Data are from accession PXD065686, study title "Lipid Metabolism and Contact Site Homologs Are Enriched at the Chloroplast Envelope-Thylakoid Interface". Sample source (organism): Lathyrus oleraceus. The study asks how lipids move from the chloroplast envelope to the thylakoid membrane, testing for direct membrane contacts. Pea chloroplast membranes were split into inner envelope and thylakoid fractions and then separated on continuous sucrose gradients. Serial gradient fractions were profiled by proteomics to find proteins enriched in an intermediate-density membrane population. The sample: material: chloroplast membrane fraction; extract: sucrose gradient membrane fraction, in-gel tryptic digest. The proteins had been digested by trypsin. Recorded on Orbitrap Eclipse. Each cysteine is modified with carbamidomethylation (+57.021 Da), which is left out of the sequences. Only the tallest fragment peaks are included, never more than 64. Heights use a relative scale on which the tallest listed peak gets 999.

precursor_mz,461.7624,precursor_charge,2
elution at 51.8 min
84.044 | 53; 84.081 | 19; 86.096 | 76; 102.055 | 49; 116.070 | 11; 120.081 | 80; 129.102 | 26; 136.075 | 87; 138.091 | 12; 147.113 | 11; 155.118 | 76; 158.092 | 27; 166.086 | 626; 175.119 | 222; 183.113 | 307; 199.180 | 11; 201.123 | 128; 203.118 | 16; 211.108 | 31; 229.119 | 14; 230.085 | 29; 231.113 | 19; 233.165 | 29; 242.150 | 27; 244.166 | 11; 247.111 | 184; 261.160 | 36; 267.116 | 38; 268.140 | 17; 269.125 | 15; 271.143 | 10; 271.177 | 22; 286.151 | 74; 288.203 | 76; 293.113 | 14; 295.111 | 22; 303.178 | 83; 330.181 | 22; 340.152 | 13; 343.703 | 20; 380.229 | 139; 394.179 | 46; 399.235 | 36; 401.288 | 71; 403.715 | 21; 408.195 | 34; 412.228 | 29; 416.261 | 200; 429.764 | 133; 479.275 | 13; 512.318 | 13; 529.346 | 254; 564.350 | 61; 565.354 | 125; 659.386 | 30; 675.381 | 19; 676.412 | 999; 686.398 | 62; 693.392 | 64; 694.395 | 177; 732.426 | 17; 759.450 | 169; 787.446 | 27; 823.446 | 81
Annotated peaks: y1 +R = 175.119, y2 +Q = 303.178, y3 +I = 416.261, y4 +L = 529.346, y5 +F = 676.412, y6 +M[Oxidation] = 823.446, y6++ = 412.228, b2 +VM[Oxidation] = 247.111, b3 +F = 394.179, y1-NH3 = 158.092, y2-NH3 = 286.151, y3-NH3 = 399.235, y4-NH3 = 512.318, y5-NH3 = 659.386, y6-CH4SO = 759.450, y6-CH4SO++ = 380.229, y6-NH3++ = 403.715, b2-CH4SO = 183.113, b3-CH4SO = 330.181, parent-CH4SO++ = 429.764, internal FL-CO = 233.165, internal IQ = 242.150, internal FL = 261.160, internal M[Oxidation]F-CO = 267.116, internal M[Oxidation]F = 295.111, internal M[Oxidation]FL = 408.195, imm Q-NH3 = 84.044, imm L/I = 86.096, imm F = 120.081
Peptide candidates:
- VM[Oxidation]FLIQR (0.99)
Modifications: oxidation on M2; Bonds covered: 6 of 6; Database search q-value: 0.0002; Source protein: Protease Do-like 8 (KIW84_011892, A0A9D5BG97); Precursor neutral mass: 921.510 Da